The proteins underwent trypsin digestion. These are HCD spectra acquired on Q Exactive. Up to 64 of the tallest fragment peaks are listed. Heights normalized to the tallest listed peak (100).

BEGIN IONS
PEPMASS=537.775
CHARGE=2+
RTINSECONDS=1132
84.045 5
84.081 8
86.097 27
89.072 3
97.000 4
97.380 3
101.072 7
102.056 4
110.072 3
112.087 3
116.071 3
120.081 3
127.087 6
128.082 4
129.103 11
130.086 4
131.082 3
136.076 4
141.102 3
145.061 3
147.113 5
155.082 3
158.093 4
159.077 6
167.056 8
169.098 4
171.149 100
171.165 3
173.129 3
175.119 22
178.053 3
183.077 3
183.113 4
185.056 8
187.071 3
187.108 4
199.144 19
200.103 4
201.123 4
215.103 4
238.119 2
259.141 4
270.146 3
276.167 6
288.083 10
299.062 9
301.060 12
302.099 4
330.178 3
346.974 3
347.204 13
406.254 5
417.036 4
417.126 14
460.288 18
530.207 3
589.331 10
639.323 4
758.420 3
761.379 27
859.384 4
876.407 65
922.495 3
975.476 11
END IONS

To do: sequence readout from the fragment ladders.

The neutral mass is 1073.535 Da for the 2+ precursor at m/z 537.775.

y ladder as read from the C-terminus, with water plus a proton (19.018) as the base:
y1 175.119: +156.101 = R
y2 276.167: +101.048 = T
y3 347.204: +71.037 = A
y4 460.288: +113.084 = L/I
y5 589.331: +129.043 = E
y6 761.379: +172.048 = D(+57.02)
y7 876.407: +115.028 = D
y8 975.476: +99.069 = V
Mass difference, last y ion to MH+: 99.07 = V

Sequence matched: VVDD[+57.0215]ELATR (theoretical mass 1073.535 Da). Note that the steps do not separate L from I.

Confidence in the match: 90%
Identified fragments: 84.045 Imm-E-H2O; 86.097 Imm-L/I; 102.056 Imm-E; 112.087 Imm-R-NH3; 158.093 y1-NH3+; 171.149 a2+; 175.119 y1+; 187.108 int. VD-CO; 199.144 b2+; 215.103 int. VD; 259.141 y2-NH3+; 276.167 y2+; 288.083 int. DD[+57.0215]; 302.099 int. D[+57.0215]E; 330.178 y3-NH3+; 347.204 y3+; 417.126 int. DD[+57.0215]E; 460.288 y4+; 530.207 int. DD[+57.0215]EL; 589.331 y5+; 761.379 y6+; 859.384 y7-NH3+; 876.407 y7+; 975.476 y8+